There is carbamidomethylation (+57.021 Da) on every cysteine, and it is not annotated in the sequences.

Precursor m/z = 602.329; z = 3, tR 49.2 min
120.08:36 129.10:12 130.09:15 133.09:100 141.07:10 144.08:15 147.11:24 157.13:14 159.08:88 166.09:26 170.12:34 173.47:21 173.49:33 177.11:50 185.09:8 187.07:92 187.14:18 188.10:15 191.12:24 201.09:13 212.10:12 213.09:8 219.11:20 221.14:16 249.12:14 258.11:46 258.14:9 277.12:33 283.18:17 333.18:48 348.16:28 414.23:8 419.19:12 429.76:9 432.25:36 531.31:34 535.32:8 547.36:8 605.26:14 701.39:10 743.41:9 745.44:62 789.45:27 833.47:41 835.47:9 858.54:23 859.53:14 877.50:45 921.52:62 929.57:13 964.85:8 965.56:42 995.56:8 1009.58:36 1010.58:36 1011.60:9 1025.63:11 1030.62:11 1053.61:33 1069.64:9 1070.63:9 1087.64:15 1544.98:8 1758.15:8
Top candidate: DAAFEALGTALK[hydroxyisobutyryl]VVGEK (confidence 90%)
Modified residues: hydroxyisobutyrylation on K12 | Chemical formula: C81H133N19O27 | Monoisotopic mass: 1803.9618 Da | Explained intensity: 42% | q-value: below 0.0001 | Source protein: Cytoskeleton-associated protein 5 (Ckap5, A2AGT5) | Residues: 457-473 | Taxon: Mus musculus | Measured neutral mass: 1803.965 Da | Stretches of unproven order: D1-A2, F4-A6, G15-E16
Peak assignments:
* 120.08 = immonium F
* 129.10 = y1-H2O
* 130.09 = y1-NH3
* 147.11 = y1
* 159.08 = a2
* 187.07 = b2
* 258.11 = b3
* 258.14 = y2-H2O
* 333.18 = y3
* 348.16 = AFE internal
* 414.23 = y4-H2O
* 419.19 = AAFE internal
* 429.76 = y7++
* 432.25 = y4
* 531.31 = y5
* 535.32 = y10-H2O++
* 605.26 = b6
* 745.44 = y6
* 858.54 = y7
* 929.57 = y8
* 1030.62 = y9
* 1069.64 = y10-H2O
* 1070.63 = y10-NH3
* 1087.64 = y10

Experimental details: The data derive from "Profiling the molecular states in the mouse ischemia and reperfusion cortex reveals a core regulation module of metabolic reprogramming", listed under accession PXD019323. This one is from Mus musculus. Proteins were subjected to digestion with trypsin. Instrument: Q Exactive Plus; fragmentation: HCD.